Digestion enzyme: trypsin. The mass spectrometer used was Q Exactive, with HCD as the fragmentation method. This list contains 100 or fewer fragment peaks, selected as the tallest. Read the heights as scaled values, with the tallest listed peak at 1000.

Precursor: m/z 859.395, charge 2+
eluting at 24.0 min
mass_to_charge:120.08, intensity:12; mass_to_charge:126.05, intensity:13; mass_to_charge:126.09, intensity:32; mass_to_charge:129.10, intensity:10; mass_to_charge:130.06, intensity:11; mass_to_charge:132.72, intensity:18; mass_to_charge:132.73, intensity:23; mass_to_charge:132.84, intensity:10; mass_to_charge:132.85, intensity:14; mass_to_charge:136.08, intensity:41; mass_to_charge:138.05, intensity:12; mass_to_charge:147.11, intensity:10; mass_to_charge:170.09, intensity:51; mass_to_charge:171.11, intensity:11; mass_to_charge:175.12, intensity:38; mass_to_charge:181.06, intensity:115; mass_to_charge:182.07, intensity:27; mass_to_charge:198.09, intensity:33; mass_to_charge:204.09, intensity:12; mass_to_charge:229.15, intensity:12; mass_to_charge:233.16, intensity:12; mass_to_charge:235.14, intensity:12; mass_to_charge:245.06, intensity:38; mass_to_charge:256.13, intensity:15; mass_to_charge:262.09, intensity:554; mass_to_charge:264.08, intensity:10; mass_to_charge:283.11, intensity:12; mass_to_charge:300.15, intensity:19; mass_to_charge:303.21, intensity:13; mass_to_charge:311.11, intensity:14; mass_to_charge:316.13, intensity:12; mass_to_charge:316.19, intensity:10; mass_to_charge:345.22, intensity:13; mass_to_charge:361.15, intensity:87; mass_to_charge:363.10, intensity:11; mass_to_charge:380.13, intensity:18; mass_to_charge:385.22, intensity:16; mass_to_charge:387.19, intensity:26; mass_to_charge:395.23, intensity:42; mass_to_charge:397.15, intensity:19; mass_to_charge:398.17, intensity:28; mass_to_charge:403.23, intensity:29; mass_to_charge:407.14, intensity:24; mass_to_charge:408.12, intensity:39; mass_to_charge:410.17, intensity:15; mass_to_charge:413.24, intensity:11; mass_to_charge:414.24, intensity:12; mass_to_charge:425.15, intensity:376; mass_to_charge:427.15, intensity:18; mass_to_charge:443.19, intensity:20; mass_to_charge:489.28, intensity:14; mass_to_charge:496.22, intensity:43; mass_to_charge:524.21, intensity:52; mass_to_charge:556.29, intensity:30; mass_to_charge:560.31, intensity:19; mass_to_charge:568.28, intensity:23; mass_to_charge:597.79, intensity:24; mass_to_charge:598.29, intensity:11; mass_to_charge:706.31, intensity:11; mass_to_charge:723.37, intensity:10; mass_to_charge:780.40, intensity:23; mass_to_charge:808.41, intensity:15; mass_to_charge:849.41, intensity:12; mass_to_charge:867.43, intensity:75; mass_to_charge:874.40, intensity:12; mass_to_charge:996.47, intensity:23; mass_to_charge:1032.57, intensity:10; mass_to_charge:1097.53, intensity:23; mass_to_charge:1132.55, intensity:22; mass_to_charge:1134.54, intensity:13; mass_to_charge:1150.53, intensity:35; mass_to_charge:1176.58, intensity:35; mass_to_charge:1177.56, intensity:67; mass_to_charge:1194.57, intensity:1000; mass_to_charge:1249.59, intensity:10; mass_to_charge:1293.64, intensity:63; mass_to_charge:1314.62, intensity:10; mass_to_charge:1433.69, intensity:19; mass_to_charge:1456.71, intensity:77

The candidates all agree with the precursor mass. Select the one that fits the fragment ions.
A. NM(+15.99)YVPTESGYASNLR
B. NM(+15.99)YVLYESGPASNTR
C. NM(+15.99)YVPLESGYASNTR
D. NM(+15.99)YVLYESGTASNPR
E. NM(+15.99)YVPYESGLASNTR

(A)
Ion types: b and y; matched: 15 for A, 8 for B, 9 for C, 8 for D and 9 for E.

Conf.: 0.99
Fragment ions:
  1194.57 y11
  262.09 b2
  425.15 b3
  361.15 b3-CH4SO
  1456.71 y13
  867.43 y8
  1293.64 y12
  524.21 b4
  496.22 a4
  136.08 imm Y
  408.12 b3-NH3
  245.06 b2-NH3
  175.12 y1
  198.09 b2-CH4SO
  407.14 b3-H2O
  597.79 y11++
  1097.53 y10
  996.47 y9
  780.40 y7
  397.15 a3
  560.31 y5
  385.22 y3-NH3
  410.17 internal-M(+15.99)YV
  311.11 internal-M(+15.99)Y
  489.28 y4
  874.40 b8-CH4SO
  849.41 y8-H2O
  283.11 internal-M(+15.99)Y-CO
  723.37 y6